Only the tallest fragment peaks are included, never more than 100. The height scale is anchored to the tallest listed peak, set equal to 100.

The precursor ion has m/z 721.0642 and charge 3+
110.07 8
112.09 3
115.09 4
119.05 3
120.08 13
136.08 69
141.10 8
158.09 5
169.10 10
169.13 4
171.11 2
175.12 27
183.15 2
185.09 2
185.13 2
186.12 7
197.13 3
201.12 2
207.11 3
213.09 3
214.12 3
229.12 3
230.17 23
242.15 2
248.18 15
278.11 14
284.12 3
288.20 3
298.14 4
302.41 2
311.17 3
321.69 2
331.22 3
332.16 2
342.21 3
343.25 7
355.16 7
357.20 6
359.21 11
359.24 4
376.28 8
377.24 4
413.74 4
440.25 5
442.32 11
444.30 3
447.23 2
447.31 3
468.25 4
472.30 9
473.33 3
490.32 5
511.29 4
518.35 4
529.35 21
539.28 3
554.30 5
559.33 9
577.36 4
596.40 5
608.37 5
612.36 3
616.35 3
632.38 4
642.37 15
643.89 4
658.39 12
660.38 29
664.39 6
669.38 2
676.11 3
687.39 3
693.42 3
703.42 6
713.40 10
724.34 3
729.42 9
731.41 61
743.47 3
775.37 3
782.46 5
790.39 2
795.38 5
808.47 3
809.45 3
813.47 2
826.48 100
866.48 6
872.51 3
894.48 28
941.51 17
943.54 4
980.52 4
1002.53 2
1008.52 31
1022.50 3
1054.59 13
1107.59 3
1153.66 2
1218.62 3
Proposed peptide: (+229.16)-EISTAYNVLDPAEGIALR [0.99]
Mods: a TMT 6/10/11-plex tag on the N-terminus | Elemental formula: C93[13C]4H158N23[15N]O31 | Theoretical neutral mass: 2160.1629 Da | Cleavages seen: 16 of 17 | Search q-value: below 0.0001 | Measured neutral mass: 2160.171 Da | Order not shown by the fragments: G14-I15
Ions assigned: 175.12: y_1 | 288.20: y_2 | 359.24: y_3 | 529.35: y_5 | 658.39: y_6 | 729.42: y_7 | 826.48: y_8 | 413.74: y_8++ | 941.51: y_9 | 1054.59: y_10 | 1153.66: y_11 | 359.21: b_1 | 472.30: b_2 | 559.33: b_3 | 660.38: b_4 | 731.41: b_5 | 894.48: b_6 | 1008.52: b_7 | 1107.59: b_8 | 158.09: y_1-NH3 | 342.21: y_3-NH3 | 808.47: y_8-H2O | 809.45: y_8-NH3 | 642.37: b_4-H2O | 713.40: b_5-H2O | 331.22: a_1 | 444.30: a_2 | 632.38: a_4 | 703.42: a_5 | 866.48: a_6 | 980.52: a_7 | 141.10: int(PA-CO) | 169.10: int(PA) | 171.11: int(GI) | 185.09: int(DP-CO) | 185.13: int(IA) | 186.12: int(NV-CO) | 201.12: int(IS) | 213.09: int(DP) | 214.12: int(NV) | 229.12: int(LD) | 242.15: int(GIA) | 278.11: int(YN) | 284.12: int(DPA) | 298.14: int(PAE) | 355.16: int(PAEG) | 468.25: int(PAEGI) | 539.28: int(PAEGIA) | 112.09: imm R-NH3 | 136.08: imm Y | 230.17: intact tag

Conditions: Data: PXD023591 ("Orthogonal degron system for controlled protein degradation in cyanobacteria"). The sample material stems from Synechococcus elongatus PCC 7942 = FACHB-805. Conditions of this sample: strain: PCC 7942; method: TMT labelling, nanoLC-MS/MS Q Exactive HF-X, HCD DDA; mixed conditions: uninduced, 2 h induced, 4 h induced degron system (3 replicates each). Digestion of the proteins employed trypsin.